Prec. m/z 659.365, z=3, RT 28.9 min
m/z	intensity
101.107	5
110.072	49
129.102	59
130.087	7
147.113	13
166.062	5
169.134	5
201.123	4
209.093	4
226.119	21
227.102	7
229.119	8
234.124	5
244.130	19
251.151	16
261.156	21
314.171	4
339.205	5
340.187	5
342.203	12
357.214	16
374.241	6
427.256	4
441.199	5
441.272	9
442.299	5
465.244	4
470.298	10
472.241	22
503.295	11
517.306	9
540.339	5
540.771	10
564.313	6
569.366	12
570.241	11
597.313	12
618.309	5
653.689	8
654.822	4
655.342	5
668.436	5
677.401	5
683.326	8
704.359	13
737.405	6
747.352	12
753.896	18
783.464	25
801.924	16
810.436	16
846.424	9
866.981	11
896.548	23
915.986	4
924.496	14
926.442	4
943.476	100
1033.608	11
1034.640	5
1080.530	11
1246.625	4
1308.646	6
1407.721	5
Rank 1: KDILVVDLHPVEDEINK (confidence 99%)
PTMs: none; Formula: C88H146N22O29; Calculated monoisotopic mass: 1975.0626 Da; Cleavages seen: 16 of 16; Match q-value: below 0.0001; Protein match: Tetrahydromethanopterin S-methyltransferase subunit B (mtrB, Q6LWZ1); Residues: 26-42; Organism: Methanococcus maripaludis; Precursor neutral mass: 1975.073 Da; Order taken from the database: none
Marked peaks:
- 101.107: a1
- 110.072: imm(H)
- 129.102: y1-H2O
- 130.087: y1-NH3
- 147.113: y1
- 201.123: internal DI-CO
- 226.119: b2-H2O
- 227.102: b2-NH3
- 229.119: internal DI
- 244.130: b2
- 251.151: internal LH
- 261.156: y2
- 314.171: internal VVD
- 339.205: b3-H2O
- 340.187: b3-NH3
- 342.203: internal DIL
- 357.214: b3
- 374.241: y3
- 427.256: internal LVVD
- 441.199: internal PVED
- 441.272: internal DILV
- 465.244: internal VDLH
- 470.298: b4
- 472.241: y8²⁺
- 517.306: b9²⁺
- 540.771: y9²⁺
- 569.366: b5
- 570.241: internal PVEDE
- 597.313: y10²⁺
- 618.309: y5
- 653.689: prec-NH3³⁺
- 654.822: y11²⁺
- 668.436: b6
- 683.326: internal PVEDEI
- 704.359: y12²⁺
- 737.405: b13²⁺
- 747.352: y6
- 753.896: y13²⁺
- 783.464: b7
- 801.924: b14²⁺
- 810.436: y14²⁺
- 846.424: y7
- 866.981: y15²⁺
- 896.548: b8
- 915.986: y16-NH3²⁺
- 924.496: y16²⁺
- 926.442: y8-NH3
- 943.476: y8
- 1033.608: b9
- 1080.530: y9
- 1308.646: y11
- 1407.721: y12

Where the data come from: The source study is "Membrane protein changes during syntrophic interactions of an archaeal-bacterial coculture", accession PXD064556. Species listed for the study: Nitratidesulfovibrio vulgaris str. Hildenborough and Methanococcus maripaludis S2. Experimental condition: treatment: monoculture; material: whole cells; medium: CCMA medium, anaerobic, 37 °C; time: stationary phase. Protein digestion was performed with trypsin. Instrument = Orbitrap Exploris 480; fragmentation = HCD.